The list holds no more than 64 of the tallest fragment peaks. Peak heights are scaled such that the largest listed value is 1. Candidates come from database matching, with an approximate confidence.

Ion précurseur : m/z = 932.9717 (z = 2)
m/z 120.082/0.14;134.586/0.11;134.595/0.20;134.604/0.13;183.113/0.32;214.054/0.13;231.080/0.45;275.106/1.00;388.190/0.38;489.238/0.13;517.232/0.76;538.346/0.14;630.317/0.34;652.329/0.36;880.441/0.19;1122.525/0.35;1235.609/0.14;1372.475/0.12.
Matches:
1) [Acetyl]-TMLELLNQLDGFEATK [low]
Neutral mass: 1863.929 Da
Interpreted peaks: 652.33 -> y6, 880.44 -> y8, 275.11 -> b2, 388.19 -> b3, 517.23 -> b4, 630.32 -> b5, 489.24 -> a4, 120.08 -> imm(F)

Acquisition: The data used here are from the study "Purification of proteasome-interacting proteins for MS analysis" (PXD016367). Derived from Homo sapiens. Experimental condition: strain: HCT116; material: cells; genotype: PSMD6-EGFP-3xFLAG knock-in (homozygous); treatment: formaldehyde cross-linking 0.2%; extract: anti-FLAG pull-down, FLAG peptide elution. Proteins were subjected to digestion with trypsin. The instrument in this experiment was Q Exactive; ions were fragmented by HCD.